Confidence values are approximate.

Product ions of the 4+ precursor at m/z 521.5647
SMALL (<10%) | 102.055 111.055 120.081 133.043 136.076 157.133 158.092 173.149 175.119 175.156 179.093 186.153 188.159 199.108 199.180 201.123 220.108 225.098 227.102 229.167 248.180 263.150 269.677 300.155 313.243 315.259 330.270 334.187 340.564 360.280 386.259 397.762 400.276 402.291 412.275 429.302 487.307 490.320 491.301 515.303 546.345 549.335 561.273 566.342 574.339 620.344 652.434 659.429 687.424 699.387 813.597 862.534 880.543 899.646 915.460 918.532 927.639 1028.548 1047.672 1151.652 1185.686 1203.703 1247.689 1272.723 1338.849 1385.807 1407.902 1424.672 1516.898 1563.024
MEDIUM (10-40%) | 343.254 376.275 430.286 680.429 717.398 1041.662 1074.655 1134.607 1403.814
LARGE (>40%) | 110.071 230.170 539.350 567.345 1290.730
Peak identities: Imm-E 102.06 | Imm-H 110.07 | internal PE-CO 199.11 | internal LS 201.12 | internal SH 225.10 | internal PE 227.10 | intact tag 230.17 | a1 315.26 | b1 343.25 | y1 376.28 | a2 402.29 | b2-H2O 412.28 | b2 430.29 | internal EK(tmt) 487.31 | y2 491.30 | a3 539.35 | b3-H2O 549.34 | b3 567.35 | internal SEK(tmt) 574.34 | y3 620.34 | a4 652.43 | b4 680.43 | internal LSEK(tmt) 687.42 | y4-H2O 699.39 | y4 717.40 | b6-H2O 862.53 | b6 880.54 | y5 1074.66 | y6-H2O 1185.69 | y6 1203.70 | y7-H2O 1272.72 | y7 1290.73 | y8-H2O 1385.81 | y8 1403.81 | y9 1516.90
Match: (tmt)-LSHLLSEK(tmt)PEDK(tmt) (99%)
Modifications: a TMT 6/10/11-plex tag on the N-terminus, a TMT 6/10/11-plex tag on K8 and a TMT 6/10/11-plex tag on K12; Backbone bonds with an ion: 11 of 11; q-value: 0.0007; Protein's organism: Homo sapiens

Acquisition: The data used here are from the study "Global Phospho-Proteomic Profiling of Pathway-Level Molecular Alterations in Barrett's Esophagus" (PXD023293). This one is from Homo sapiens. Sample conditions: material: esophageal biopsy; multiplexed: Barrett's esophagus, paired adjacent normal and non-Barrett's control biopsies. The proteins underwent trypsin digestion. The mass spectrometer used for acquisition was Q Exactive HF-X. Note that fragments of known charge are reported as if singly charged.